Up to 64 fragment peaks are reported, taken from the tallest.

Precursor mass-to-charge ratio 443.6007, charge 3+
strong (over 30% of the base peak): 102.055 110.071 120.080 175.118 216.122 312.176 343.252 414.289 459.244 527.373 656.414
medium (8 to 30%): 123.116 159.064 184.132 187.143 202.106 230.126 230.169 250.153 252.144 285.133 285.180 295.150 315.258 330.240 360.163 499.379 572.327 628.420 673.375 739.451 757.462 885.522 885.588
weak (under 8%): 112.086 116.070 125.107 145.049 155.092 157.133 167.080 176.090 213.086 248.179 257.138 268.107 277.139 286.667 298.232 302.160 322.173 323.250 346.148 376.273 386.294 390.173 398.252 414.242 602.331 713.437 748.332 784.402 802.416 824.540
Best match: [TMT6plex]-IALETLFHR (confidence 0.99)
Theoretical neutral mass: 1327.7815 Da; Mass error: -0.9 ppm; Cleavages seen: 8 of 8; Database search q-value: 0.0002; Organism: Nematostella vectensis
Assignments: y1 at 175.118 | y2 at 312.176 | y3 at 459.244 | y3^2+ at 230.126 | y4 at 572.327 | y4^2+ at 286.667 | y5 at 673.375 | y6 at 802.416 | b1 at 343.252 | b2 at 414.289 | b3 at 527.373 | b4 at 656.414 | b5 at 757.462 | y2-NH3 at 295.150 | y6-H2O at 784.402 | b5-H2O at 739.451 | a1 at 315.258 | a2 at 386.294 | a3 at 499.379 | a4 at 628.420 | internal FH-CO at 257.138 | internal FH at 285.133 | immonium E at 102.055 | immonium H at 110.071 | immonium R-NH3 at 112.086 | immonium F at 120.080 | tag ion at 230.169

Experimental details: This sample is of Nematostella vectensis origin. The sample: material: decellularized mesoglea (extracellular matrix). Proteolytic enzyme: trypsin. These spectra were measured on Q Exactive.